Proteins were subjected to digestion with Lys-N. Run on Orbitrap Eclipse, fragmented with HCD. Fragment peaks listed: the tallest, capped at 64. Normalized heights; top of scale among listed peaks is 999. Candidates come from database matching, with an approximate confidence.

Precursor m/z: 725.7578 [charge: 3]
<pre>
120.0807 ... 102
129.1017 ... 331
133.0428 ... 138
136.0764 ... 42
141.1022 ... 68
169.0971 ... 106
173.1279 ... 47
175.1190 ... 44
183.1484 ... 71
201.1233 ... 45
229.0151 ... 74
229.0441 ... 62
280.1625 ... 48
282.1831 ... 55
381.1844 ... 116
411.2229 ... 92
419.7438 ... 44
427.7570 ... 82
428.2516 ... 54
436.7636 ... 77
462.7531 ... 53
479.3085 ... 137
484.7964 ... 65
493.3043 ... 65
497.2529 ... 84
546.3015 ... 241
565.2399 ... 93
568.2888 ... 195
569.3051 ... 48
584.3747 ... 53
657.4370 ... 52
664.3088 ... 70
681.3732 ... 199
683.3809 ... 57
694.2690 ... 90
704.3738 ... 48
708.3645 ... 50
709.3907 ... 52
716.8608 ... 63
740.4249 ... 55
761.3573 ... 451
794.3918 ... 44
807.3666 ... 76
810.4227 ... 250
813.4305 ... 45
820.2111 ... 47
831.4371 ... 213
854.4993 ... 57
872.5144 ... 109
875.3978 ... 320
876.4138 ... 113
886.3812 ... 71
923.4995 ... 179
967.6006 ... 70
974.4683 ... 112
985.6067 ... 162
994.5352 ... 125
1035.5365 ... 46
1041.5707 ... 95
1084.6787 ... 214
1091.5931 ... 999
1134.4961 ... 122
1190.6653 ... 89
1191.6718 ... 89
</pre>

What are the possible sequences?
KKISSIQSIVPALEIANAHR (confidence 0.99)

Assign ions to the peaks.
y10 (1091.5931); b2²⁺ (129.1017); y7 (810.4227); y10²⁺ (546.3015); b10 (1084.6787); y6 (681.3732); y5 (568.2888); y8 (923.4995); b9 (985.6067); y9 (994.5352); b8 (872.5144); int(PA) (169.0971); int(PALE) (411.2229); y11+i (1191.6718); y11 (1190.6653); y4 (497.2529); b8-H2O²⁺ (427.7570); b8²⁺ (436.7636); b9-H2O (967.6006); int(PA-CO) (141.1022); b9²⁺ (493.3043); b9-NH3²⁺ (484.7964); b8-H2O (854.4993); int(PAL) (282.1831); b8-NH3²⁺ (428.2516); b6 (657.4370); int(IS-CO) (173.1279); int(IS) (201.1233); y1 (175.1190)
Likely interfering peptide: KQLTLSC[Carbamidomethyl]PLC[Carbamidomethyl]VNPVC[Carbamidomethyl]RET (3+, m/z 725.70): y4 (565.2399); b5 (584.3747); y5 (664.3088); y6 (761.3573); b7 (831.4371); y7 (875.3978); y8 (974.4683); b9 (1041.5707); y9 (1134.4961)